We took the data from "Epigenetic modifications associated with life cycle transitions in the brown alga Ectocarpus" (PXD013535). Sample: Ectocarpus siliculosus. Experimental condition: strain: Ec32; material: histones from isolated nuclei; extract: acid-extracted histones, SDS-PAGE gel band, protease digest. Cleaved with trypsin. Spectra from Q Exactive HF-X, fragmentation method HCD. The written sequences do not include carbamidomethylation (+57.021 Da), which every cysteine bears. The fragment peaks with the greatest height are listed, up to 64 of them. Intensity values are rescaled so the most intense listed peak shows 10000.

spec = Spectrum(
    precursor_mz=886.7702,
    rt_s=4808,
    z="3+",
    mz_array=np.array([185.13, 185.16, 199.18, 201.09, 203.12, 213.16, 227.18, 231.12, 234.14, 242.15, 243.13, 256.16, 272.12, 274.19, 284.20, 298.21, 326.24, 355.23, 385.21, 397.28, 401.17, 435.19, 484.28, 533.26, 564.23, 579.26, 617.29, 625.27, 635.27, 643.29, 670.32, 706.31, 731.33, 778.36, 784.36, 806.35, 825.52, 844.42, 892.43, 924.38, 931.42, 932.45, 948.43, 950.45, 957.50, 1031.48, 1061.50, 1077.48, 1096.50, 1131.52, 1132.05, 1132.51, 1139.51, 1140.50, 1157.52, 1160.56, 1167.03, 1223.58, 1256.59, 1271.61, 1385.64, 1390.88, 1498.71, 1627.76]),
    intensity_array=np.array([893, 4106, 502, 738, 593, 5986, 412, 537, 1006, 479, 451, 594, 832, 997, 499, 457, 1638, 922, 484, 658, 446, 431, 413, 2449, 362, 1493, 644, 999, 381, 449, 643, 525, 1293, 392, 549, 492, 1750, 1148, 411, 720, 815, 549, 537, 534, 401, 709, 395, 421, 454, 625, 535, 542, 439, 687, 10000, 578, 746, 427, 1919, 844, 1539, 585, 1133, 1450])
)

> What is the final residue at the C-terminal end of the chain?
That is lysine (K).

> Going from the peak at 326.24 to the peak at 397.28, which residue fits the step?
The gap amounts to 71.04; the matching residue is alanine (A) at residue mass 71.04.

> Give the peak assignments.
m/z 234.14: y2
m/z 533.26: y5
m/z 670.32: y6
m/z 784.36: y7
m/z 931.42: y8
m/z 1157.52: y10
m/z 579.26: y10^2+
m/z 1256.59: y11
m/z 1385.64: y12
m/z 1498.71: y13
m/z 1627.76: y14
m/z 892.43: y16^2+
m/z 1031.48: y18^2+
m/z 1167.03: y21^2+
m/z 778.36: y21^3+
m/z 1223.58: y22^2+
m/z 213.16: b2
m/z 326.24: b3
m/z 397.28: b4
m/z 1139.51: y10-H2O
m/z 1140.50: y10-NH3
m/z 1271.61: y23-NH3^2+
m/z 185.16: a2
m/z 185.13: internal-IA
m/z 199.18: internal-LI-CO
m/z 201.09: internal-AE
m/z 227.18: internal-LI
m/z 243.13: internal-EL
m/z 256.16: internal-IAA
m/z 272.12: internal-AAE
m/z 298.21: internal-LIA
m/z 385.21: internal-IAAE
m/z 401.17: internal-N[Deamidated]GVE
m/z 435.19: internal-AAEY
m/z 625.27: internal-PEFNH

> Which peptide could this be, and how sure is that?
  VLIAAEYN[Deamidated]GVELEVPEFNHPSDSK [fairly high]